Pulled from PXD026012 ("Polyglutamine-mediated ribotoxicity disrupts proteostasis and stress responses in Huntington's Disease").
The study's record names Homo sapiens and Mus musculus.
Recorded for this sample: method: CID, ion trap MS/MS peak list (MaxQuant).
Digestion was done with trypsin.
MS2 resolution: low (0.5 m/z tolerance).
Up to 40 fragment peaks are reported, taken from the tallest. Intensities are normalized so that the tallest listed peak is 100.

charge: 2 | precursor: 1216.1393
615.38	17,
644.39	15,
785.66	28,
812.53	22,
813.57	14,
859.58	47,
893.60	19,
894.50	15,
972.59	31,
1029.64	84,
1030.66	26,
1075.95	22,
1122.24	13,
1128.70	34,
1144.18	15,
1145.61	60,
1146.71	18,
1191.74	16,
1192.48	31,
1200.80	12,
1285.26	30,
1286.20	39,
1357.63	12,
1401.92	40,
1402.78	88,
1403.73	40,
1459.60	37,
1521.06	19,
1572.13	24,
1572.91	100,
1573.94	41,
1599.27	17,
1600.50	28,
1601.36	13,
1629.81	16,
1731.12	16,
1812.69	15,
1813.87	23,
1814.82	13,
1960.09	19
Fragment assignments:
* 859.58 = y8
* 972.59 = y9
* 1029.64 = y10
* 1128.70 = y11
* 1357.63 = y14
* 1521.06 = y15
* 1145.61 = b10
* 1402.78 = b13
* 1459.60 = b14
* 1572.91 = b15
* 1629.81 = b16
* 1731.12 = b17
* 1960.09 = b19
* 893.60 = b8-H2O
* 1813.87 = b18-H2O
* 812.53 = a7
* 1030.66 = y10 iso1
* 1146.71 = b10 iso1
* 1403.73 = b13 iso1
* 1573.94 = b15 iso1
* 1814.82 = b18-H2O iso1
Top hit: [+43.0058]-QIVEILTAYASAVGIGTTQVQPE
Estimated confidence: very low, 35%
Precursor neutral mass: 2430.264 Da